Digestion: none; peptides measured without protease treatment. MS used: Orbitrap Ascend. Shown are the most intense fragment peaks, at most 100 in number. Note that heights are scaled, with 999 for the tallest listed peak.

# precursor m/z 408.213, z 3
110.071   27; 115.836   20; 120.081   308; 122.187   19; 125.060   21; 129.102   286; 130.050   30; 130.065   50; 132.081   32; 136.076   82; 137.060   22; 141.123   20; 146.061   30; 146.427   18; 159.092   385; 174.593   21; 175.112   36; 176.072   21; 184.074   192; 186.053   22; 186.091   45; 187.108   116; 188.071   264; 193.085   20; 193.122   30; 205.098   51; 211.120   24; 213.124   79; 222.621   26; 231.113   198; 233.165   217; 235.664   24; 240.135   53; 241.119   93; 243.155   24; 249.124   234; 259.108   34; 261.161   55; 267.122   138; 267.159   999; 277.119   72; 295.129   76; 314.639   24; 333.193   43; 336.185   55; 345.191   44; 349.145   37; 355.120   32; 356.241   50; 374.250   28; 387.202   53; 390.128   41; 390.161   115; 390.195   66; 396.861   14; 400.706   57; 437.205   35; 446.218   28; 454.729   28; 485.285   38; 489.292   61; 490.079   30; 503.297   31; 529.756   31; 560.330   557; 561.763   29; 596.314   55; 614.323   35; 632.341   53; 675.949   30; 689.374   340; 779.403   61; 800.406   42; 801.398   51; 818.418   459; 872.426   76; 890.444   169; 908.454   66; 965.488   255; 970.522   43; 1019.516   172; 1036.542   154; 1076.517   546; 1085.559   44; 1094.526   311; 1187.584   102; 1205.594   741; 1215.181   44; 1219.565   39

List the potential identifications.
KEFEEARKW (0.99)

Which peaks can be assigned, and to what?
120.08 = imm. F | 159.09 = imm. W | 205.10 = y1 | 240.14 = b2-H2O | 241.12 = b2-NH3 | 249.12 = int. EF-CO | 259.11 = int. EF-H2O | 277.12 = int. EF | 333.19 = y2 | 336.19 = y5-H2O²⁺ | 345.19 = y5²⁺ | 356.24 = int. ARK | 387.20 = b3-H2O | 400.71 = y6-H2O²⁺ | 437.21 = b7-NH3²⁺ | 485.29 = int. EARK | 489.29 = y3 | 560.33 = y4 | 689.37 = y5 | 800.41 = y6-H2O | 801.40 = y6-NH3 | 818.42 = y6 | 872.43 = b7-H2O | 890.44 = b7 | 965.49 = y7 | 1076.52 = y8-H2O | 1094.53 = y8

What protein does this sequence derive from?
Endoplasmic reticulum mannosyl-oligosaccharide 1,2-alpha-mannosidase (MAN1B1, Q9UKM7), residues 305 to 313.